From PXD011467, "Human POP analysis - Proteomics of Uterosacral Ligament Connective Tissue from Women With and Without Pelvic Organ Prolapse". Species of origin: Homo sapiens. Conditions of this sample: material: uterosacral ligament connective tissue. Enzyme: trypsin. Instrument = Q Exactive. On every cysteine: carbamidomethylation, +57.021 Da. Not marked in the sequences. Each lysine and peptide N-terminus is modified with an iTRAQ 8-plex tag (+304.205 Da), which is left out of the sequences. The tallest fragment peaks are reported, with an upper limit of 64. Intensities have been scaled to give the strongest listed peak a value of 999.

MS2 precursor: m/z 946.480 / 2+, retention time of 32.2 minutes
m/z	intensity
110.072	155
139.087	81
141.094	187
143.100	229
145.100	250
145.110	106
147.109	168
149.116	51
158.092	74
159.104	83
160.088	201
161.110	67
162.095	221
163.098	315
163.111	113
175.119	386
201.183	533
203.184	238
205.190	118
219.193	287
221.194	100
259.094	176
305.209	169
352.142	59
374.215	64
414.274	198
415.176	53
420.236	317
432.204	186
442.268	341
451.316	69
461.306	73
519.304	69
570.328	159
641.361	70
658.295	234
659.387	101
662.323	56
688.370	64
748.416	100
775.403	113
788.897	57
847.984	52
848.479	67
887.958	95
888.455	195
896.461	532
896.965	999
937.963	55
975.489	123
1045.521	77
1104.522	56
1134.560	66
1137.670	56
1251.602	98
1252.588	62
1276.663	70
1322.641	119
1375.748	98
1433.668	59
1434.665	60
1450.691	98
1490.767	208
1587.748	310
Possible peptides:
1. HQAFEAELSANQSR 99%
Bonds covered: 8 of 13
Source protein: Spectrin alpha chain, non-erythrocytic 1 (SPTAN1, Q13813)
Location: 614-627
Stretches of unproven order: A6-E7, S9-S13
Interpreted peaks:
110.072: H immonium
158.092: y1-NH3
175.119: y1
414.274: a1
442.268: b1
570.328: b2
641.361: b3
662.323: y6
775.403: y7
937.963: prec-NH3(2+)
975.489: y9
1104.522: y10
1251.602: y11
1322.641: y12
1433.668: y13-NH3
1434.665: y13-NH3 iso1
1450.691: y13